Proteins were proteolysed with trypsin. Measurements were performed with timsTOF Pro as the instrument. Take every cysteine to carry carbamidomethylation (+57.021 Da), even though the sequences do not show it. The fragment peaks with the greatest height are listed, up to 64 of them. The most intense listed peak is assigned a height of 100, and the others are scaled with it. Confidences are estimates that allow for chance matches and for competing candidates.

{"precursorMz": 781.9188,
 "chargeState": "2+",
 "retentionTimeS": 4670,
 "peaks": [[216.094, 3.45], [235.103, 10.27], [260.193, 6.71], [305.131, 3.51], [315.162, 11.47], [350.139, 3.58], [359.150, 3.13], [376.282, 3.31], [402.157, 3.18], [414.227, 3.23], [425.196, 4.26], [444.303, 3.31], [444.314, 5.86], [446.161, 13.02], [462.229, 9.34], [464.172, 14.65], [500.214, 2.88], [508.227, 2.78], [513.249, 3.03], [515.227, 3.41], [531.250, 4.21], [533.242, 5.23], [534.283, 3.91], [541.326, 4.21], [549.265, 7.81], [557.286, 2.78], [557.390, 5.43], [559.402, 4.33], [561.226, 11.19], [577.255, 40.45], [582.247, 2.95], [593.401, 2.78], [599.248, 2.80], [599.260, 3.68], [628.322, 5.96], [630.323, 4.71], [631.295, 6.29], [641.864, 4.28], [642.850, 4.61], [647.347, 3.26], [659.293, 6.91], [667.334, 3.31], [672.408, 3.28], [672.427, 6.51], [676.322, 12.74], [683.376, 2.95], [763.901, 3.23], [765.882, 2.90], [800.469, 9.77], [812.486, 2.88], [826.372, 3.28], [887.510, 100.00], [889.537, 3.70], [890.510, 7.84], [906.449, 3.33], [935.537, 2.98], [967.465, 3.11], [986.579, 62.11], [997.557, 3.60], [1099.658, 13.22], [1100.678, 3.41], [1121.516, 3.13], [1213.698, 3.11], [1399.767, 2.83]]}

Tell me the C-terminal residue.
The residue is lysine (K).

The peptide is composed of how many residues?
Number of residues: 14.

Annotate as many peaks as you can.
887.510: y8
986.579: y9
577.255: b5
464.172: b4
1099.658: y10
446.161: b4-H2O
676.322: b6
315.162: internal SNL
235.103: a2
800.469: y7
462.229: internal FSNL
659.293: b6-NH3
260.193: y2
672.427: y6
444.314: y4
557.390: y5
641.864: y12-H2O 2+
541.326: y10-H2O 2+
216.094: internal SQ
414.227: internal SNLV
1213.698: y11

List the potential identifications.
DFSNLVSQDIALLK (secure)

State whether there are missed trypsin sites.
No site was missed.

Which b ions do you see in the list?
b4, b5 and b6.

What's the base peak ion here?
It is y8 at m/z 887.510: the last 8 residues (SQDIALLK), charge 1+.